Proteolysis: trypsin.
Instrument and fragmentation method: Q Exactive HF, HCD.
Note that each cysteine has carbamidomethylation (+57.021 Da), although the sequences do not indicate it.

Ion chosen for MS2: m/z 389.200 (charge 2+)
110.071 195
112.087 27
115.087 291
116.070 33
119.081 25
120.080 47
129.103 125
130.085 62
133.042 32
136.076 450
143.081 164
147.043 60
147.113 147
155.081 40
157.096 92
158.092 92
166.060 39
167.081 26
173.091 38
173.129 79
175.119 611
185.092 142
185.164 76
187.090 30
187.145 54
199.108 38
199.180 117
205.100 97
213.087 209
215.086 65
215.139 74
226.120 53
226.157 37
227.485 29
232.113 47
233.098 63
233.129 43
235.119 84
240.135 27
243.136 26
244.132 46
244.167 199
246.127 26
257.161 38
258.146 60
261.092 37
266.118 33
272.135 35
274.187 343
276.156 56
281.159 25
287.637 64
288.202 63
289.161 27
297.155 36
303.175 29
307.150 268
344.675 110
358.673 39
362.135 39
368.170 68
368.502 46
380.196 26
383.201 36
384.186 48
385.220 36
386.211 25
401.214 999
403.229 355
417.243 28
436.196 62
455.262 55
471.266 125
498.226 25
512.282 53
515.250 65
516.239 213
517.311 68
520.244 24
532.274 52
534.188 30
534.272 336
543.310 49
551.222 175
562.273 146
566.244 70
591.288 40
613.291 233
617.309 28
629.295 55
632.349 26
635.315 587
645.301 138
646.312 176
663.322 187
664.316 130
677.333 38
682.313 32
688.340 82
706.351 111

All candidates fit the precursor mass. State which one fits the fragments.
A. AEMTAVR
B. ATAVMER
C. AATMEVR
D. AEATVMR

Final answer: C, AATMEVR. The b and y ion matches total 4 for A, 5 for B, 8 for C and 3 for D.

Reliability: 99%
Peaks accounted for: 175.12: y1; 274.19: y2; 403.23: y3; 534.27: y4; 635.32: y5; 706.35: y6; 143.08: b2; 244.13: b3; 158.09: y1-NH3; 257.16: y2-NH3; 385.22: y3-H2O; 617.31: y5-H2O; 688.34: y6-H2O; 344.68: y6-H2O^2+; 226.12: b3-H2O; 115.09: a2; 380.20: precursor-H2O^2+; 362.14: TME internal; 112.09: immonium R-NH3